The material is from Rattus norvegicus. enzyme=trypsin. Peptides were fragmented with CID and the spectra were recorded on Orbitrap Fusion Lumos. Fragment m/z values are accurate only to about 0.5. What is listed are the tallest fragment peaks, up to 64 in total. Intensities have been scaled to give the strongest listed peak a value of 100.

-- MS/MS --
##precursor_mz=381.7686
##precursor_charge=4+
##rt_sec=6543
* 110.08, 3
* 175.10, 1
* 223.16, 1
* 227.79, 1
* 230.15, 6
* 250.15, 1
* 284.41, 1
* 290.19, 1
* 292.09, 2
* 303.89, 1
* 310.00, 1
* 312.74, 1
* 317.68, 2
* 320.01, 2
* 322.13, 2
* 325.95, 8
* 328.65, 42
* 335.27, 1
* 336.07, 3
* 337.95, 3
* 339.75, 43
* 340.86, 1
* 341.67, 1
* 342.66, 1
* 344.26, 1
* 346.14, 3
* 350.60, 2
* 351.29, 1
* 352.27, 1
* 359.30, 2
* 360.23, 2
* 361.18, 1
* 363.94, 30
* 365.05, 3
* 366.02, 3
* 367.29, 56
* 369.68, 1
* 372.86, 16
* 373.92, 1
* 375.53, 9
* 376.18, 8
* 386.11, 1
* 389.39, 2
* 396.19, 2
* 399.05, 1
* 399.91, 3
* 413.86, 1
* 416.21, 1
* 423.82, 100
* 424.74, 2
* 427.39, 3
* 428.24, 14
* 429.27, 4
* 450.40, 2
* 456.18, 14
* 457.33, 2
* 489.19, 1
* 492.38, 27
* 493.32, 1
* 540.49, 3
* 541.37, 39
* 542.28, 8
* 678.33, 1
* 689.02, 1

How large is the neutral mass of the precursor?
Mass (neutral) 1523.045 Da, computed as (m/z − 1.00728) × 4.

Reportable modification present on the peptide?
Yes, report a TMT 6/10/11-plex tag on the N-terminus, a TMT 6/10/11-plex tag on K6 and a TMT 6/10/11-plex tag on K7.

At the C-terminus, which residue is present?
K (lysine).

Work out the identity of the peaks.
110.08 is imm H, 328.65 is y4^3+, 339.75 is b4^2+, 359.30 is y1-NH3, 367.29 is y2^2+, 376.18 is y1, 423.82 is y3^2+, 428.24 is b2, 429.27 is b2 13C, 492.38 is y4^2+, 541.37 is b3, 542.28 is b3 13C

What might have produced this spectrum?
{"[TMT6plex]-VVIHLK[TMT6plex]K[TMT6plex]": "99%"}

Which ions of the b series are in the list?
b2, b3 and b4.